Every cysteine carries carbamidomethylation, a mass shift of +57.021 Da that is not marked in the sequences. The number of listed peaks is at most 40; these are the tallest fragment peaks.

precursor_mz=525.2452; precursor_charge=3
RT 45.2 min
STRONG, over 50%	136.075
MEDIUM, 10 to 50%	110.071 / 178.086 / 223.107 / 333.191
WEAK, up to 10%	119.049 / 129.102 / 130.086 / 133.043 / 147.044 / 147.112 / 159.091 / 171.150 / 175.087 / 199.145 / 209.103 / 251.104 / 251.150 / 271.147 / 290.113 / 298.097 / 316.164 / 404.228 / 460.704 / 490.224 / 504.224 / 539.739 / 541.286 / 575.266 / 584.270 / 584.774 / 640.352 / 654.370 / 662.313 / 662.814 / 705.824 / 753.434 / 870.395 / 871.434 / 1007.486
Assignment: YSGVCHTDLHAWK (99%)
Monoisotopic mass: 1572.7143 Da; Cleavages seen: 8 of 12; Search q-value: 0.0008; Precursor neutral mass: 1572.714 Da; Order taken from the database: G3-V4, C5-D8
Fragment matches: Imm-H = 110.071 | y1-H2O = 129.102 | y1-NH3 = 130.086 | Imm-C(cam) = 133.043 | Imm-Y = 136.075 | y1 = 147.112 | Imm-W = 159.091 | internal HA = 209.103 | a2 = 223.107 | b2 = 251.104 | internal LH = 251.150 | y4²⁺ = 271.147 | b3-H2O = 290.113 | internal CH = 298.097 | y2-NH3 = 316.164 | y2 = 333.191 | y3 = 404.228 | y4 = 541.286 | y9-H2O²⁺ = 575.266 | y9²⁺ = 584.270 | y9²⁺ M+1 = 584.774 | y5 = 654.370 | y11²⁺ = 662.313 | y11²⁺ M+1 = 662.814 | y12²⁺ = 705.824

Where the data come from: Protease used: trypsin. Precursors were fragmented using HCD; instrument: Q Exactive.